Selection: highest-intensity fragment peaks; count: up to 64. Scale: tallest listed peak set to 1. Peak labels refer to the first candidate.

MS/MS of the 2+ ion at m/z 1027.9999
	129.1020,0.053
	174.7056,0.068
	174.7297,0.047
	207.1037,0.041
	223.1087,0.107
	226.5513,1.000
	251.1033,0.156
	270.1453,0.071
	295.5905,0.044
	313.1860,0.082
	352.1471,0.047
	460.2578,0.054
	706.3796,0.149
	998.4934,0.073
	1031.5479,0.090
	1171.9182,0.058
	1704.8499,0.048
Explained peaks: 706.3796 = y6, 1031.5479 = y9 +PLD, 251.1033 = b2 +SY, 352.1471 = b3 +T, 223.1087 = a2, 270.1453 = int TPA, 313.1860 = int PSK, 460.2578 = int PSKF
Proposed peptide: SYTPATNTTSPLDPSKFID [60%]
Neutral mass: 2053.985 Da

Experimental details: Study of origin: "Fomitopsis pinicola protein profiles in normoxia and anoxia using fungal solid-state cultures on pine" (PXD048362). Sample species: Fomitopsis pinicola. For digestion, trypsin was used. Which instrument? Orbitrap Exploris 480.